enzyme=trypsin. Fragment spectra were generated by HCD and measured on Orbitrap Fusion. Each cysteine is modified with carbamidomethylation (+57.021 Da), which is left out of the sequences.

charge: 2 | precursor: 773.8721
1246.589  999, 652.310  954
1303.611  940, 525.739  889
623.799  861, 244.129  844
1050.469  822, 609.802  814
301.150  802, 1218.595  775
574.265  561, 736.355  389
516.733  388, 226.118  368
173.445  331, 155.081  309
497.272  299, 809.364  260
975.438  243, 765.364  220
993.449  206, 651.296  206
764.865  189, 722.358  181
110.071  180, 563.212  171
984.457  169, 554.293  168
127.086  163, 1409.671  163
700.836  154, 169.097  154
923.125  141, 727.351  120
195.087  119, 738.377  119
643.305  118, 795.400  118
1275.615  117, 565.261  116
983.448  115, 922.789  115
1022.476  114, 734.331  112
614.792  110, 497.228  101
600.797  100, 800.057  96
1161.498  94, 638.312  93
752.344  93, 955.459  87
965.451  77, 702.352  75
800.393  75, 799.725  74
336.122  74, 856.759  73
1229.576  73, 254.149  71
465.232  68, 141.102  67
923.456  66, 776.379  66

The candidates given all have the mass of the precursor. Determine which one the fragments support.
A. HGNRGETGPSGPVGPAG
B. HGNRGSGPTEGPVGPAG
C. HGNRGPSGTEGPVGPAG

Final answer: A, HGNRGETGPSGPVGPAG.

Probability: 99%
Explained peaks:
m/z 244.129: y3+
m/z 301.150: y4+
m/z 497.272: y6+
m/z 554.293: y7+
m/z 738.377: y9+
m/z 795.400: y10+
m/z 1409.671: y16+
m/z 195.087: b2+
m/z 465.232: b4+
m/z 651.296: b6+
m/z 752.344: b7+
m/z 809.364: b8+
m/z 993.449: b10+
m/z 497.228: b10++
m/z 1050.469: b11+
m/z 525.739: b11++
m/z 574.265: b12++
m/z 1246.589: b13+
m/z 623.799: b13++
m/z 1303.611: b14+
m/z 652.310: b14++
m/z 700.836: b15++
m/z 736.355: b16++
m/z 226.118: y3-H2O+
m/z 734.331: b7-H2O+
m/z 975.438: b10-H2O+
m/z 516.733: b11-H2O++
m/z 565.261: b12-H2O++
m/z 1229.576: b13-NH3+
m/z 614.792: b13-H2O++
m/z 643.305: b14-H2O++
m/z 727.351: b16-H2O++
m/z 965.451: a10+
m/z 1022.476: a11+
m/z 1218.595: a13+
m/z 1275.615: a14+
m/z 764.865: prec-H2O++
m/z 765.364: prec-NH3++
m/z 127.086: internal-GP-CO
m/z 141.102: internal-PA-CO
m/z 155.081: internal-GP
m/z 169.097: internal-PA
m/z 254.149: internal-GPV
m/z 110.071: imm. H